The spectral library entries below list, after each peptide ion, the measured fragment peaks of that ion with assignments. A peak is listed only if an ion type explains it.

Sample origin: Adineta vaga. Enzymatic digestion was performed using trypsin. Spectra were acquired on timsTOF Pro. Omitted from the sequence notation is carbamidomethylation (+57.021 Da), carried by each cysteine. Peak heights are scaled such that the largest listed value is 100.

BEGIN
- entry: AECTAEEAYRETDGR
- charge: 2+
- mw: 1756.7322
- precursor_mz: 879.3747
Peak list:
232.14:74.6 (y2+)
361.12:49.2 (b3+)
448.22:26.9 (y4+)
462.16:26.5 (b4+)
505.21:36.5 (a5+)
515.19:31.5 (b5-H2O+)
533.20:75.8 (b5+)
539.75:60.0 (y9-H2O++)
548.75:31.5 (y9++)
662.25:31.9 (b6+)
733.36:48.4 (y6+)
779.33:100.0 (y13++)
870.85:43.1 (p-NH3++)
1079.48:27.7 (y9-NH3+)
1526.60:65.4 (b13+)
1527.61:94.6 (b13+ 13C)
END
Confidence in the match: 99%

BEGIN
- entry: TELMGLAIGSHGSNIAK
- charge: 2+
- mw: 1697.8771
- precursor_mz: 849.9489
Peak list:
203.10:6.8 (a2+)
231.10:24.7 (b2+)
302.15:9.1 (internal LMG)
344.18:34.4 (b3+)
373.19:5.3 (internal MGLA)
475.22:8.9 (b4+)
514.24:14.7 (b5-H2O+)
514.29:8.9 (y5-H2O+)
532.25:16.9 (b5+)
584.33:9.5 (y12++)
589.33:24.0 (y6+)
612.84:7.6 (y13++)
617.33:14.7 (a6+)
627.32:20.2 (b6-H2O+)
645.33:27.5 (b6+)
678.35:11.0 (y14++)
678.86:17.4 (y14++ 13C)
684.83:4.4 (b14++)
688.37:13.3 (a7+)
698.36:15.5 (b7-H2O+)
716.37:26.4 (b7+)
726.39:26.2 (y7+)
734.90:30.9 (y15++)
813.42:19.9 (y8+)
829.45:7.7 (b8+)
840.93:12.2 (p-H2O++)
852.44:7.8 (y9-H2O+)
870.44:100.0 (y9+)
965.52:5.6 (y10-H2O+)
983.53:59.5 (y10+)
1054.57:49.1 (y11+)
1167.64:14.2 (y12+)
1224.67:32.8 (y13+)
1552.78:5.6 (b16+)
END
Confidence in the match: 99%

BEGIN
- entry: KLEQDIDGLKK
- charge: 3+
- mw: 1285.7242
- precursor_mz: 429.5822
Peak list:
223.16:1.9 (y4++)
243.14:3.5 (internal LE)
275.21:13.6 (y2+)
286.14:2.9 (internal IDG)
337.22:4.8 (y6++)
353.22:4.0 (b3-H2O+)
355.13:13.1 (internal EQD-H2O)
371.23:10.9 (b3+)
373.14:5.4 (internal EQD)
388.29:2.2 (y3+)
399.23:1.9 (internal IDGL)
423.91:4.7 (p-NH3+++)
445.31:44.0 (y4+)
450.24:2.6 (y8-NH3++)
482.26:9.0 (b4-NH3+)
486.22:4.7 (internal LEQD)
499.29:9.7 (b4+)
506.77:2.4 (b9++)
514.28:2.2 (y9-H2O++)
523.28:2.1 (y9++)
542.33:17.4 (y5-H2O+)
543.31:2.4 (y5-NH3+)
560.34:100.0 (y5+)
571.31:2.5 (y10-NH3++)
586.32:4.6 (a5+)
596.30:2.5 (b5-H2O+)
597.29:42.8 (b5-NH3+)
614.32:93.9 (b5+)
673.42:20.4 (y6+)
727.40:5.7 (b6+)
788.45:17.1 (y7+)
825.41:2.7 (b7-NH3+)
899.48:5.8 (y8-NH3+)
916.51:3.2 (y8+)
917.51:3.7 (y8+ 13C)
1027.54:3.4 (y9-H2O+)
1045.56:2.5 (y9+)
END
Confidence in the match: 99%

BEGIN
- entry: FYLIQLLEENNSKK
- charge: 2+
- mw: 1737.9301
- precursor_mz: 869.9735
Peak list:
242.15:5.3 (internal IQ)
283.15:23.8 (a2+)
311.14:40.6 (b2+)
355.23:11.7 (internal LIQ)
424.22:100.0 (b3+)
468.32:11.1 (internal LIQL)
476.28:5.1 (y4+)
509.31:6.0 (a4+)
537.31:26.3 (b4+)
590.33:9.1 (y5+)
601.83:6.6 (y10++)
658.36:26.7 (y11++)
665.37:44.8 (b5+)
705.91:8.0 (y12-H2O++)
714.91:30.7 (y12++)
719.37:21.3 (y6+)
750.45:13.6 (a6+)
778.45:30.2 (b6+)
796.44:6.1 (y13++)
830.40:7.3 (y7-H2O+)
848.42:59.2 (y7+)
861.47:12.0 (p-NH3++)
891.53:8.2 (b7+)
961.49:47.8 (y8+)
1074.58:55.0 (y9+)
1185.61:12.1 (y10-NH3+)
1186.62:15.1 (y10-NH3+ 13C)
1202.64:40.8 (y10+)
1315.72:19.0 (y11+)
END
Confidence in the match: 99%

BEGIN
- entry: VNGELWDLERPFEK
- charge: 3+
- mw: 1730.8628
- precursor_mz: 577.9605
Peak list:
610.31:44.8 (y9++)
610.81:58.3 (y9++ 13C)
666.85:43.4 (y10++)
676.38:23.7 (y5+)
722.37:16.0 (y11-H2O++)
731.38:23.9 (y11++)
759.89:80.2 (y12++)
787.41:10.7 (y6-H2O+)
805.41:21.0 (y6+)
808.39:48.7 (y13-NH3++)
816.90:51.6 (y13++)
918.49:11.3 (y7+)
1033.53:100.0 (y8+)
1219.61:49.4 (y9+)
END
Confidence in the match: 99%